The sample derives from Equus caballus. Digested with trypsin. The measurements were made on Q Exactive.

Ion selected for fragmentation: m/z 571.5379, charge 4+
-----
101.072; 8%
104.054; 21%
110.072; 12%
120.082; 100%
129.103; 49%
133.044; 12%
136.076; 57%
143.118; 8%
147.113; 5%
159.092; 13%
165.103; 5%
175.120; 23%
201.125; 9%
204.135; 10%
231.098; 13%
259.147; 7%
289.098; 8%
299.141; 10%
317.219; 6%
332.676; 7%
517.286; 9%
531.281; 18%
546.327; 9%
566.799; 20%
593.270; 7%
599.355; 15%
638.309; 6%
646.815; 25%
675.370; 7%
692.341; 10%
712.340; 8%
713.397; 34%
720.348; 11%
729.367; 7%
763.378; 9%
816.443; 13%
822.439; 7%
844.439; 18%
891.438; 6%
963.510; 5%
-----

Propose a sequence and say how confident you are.
IRITDNMFC(cam)AGFKPDEGRR
Posterior probability: 0.99
Other possibilities: none close

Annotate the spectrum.
104.054,immonium M
120.082,immonium F
133.044,immonium C(cam)
175.120,y1
259.147,y4++
289.098,internal-C(cam)AG
517.286,y4
531.281,y9++
566.799,y10++
599.355,b5
646.815,y11++
712.340,y6-NH3
713.397,b6
720.348,y12++
729.367,y6
816.443,a7
844.439,b7